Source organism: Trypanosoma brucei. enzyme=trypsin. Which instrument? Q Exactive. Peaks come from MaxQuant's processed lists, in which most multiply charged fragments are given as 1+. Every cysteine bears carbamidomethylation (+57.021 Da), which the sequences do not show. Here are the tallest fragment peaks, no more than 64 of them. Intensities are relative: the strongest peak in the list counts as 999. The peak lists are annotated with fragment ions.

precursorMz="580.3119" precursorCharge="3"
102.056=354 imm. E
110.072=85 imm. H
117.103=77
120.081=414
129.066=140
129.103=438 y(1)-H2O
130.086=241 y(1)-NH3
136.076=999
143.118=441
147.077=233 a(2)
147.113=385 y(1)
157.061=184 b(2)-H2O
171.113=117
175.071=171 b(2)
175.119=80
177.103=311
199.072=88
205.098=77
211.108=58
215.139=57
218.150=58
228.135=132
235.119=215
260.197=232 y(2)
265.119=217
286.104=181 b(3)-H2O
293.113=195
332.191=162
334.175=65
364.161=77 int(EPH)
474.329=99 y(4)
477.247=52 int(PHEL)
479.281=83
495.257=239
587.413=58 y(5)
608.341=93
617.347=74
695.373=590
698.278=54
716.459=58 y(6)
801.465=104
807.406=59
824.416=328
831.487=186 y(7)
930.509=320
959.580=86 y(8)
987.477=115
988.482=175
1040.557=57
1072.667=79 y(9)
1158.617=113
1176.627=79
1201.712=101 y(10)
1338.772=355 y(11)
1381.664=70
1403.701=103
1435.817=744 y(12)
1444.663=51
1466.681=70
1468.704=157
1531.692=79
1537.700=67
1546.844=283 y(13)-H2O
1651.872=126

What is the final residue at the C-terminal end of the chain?
Residue: lysine (K).

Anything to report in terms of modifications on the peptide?
No, none to report.

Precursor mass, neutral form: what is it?
In daltons, 1737.914, from (m/z − 1.00728) × 3.

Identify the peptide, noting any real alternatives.
SSEPHELKDEITLLK
Match confidence: 0.99

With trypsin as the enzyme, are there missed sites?
1 left uncut: after K8.

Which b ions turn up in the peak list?
b2.

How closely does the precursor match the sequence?
From the calculated m/z, 580.3122, an error of -0.6 ppm follows.

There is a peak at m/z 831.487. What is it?
m/z 831.487 = y(7); the last 7 residues (DEITLLK), charge 1+.